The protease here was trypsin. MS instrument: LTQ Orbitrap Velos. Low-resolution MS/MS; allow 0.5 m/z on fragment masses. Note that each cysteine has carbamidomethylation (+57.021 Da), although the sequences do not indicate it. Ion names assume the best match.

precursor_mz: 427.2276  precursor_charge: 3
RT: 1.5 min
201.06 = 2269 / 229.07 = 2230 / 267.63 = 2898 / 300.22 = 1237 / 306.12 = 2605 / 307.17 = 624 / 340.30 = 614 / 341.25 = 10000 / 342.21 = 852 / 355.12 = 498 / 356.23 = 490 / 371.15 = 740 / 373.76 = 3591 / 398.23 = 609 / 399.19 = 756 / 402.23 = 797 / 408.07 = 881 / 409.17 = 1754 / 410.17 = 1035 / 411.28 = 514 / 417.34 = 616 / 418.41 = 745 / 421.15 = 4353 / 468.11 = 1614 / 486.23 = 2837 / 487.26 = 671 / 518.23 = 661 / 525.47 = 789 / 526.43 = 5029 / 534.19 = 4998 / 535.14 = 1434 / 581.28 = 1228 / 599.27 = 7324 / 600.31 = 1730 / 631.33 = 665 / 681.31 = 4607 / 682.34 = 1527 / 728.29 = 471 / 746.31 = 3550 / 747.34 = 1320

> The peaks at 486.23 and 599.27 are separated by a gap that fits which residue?
The gap is 113.04, which matches leucine or isoleucine (L/I), residue mass 113.08.

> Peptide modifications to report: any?
No modification to report.

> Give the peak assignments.
201.06: a2+, 229.07: b2+, 267.63: y4++, 300.22: b6++, 306.12: y2+, 341.25: y5++, 355.12: b4-H2O+, 373.76: b7++, 421.15: y3+, 486.23: b5+, 487.26: b5+ 13C, 526.43: y9++, 534.19: y4+, 535.14: y4+ 13C, 581.28: b6-H2O+, 599.27: b6+, 600.31: b6+ 13C, 681.31: y5+, 682.34: y5+ 13C, 728.29: b7-H2O+, 746.31: b7+, 747.34: b7+ 13C

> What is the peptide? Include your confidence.
DLGSLIFIDMR
Estimated confidence: firm, 99%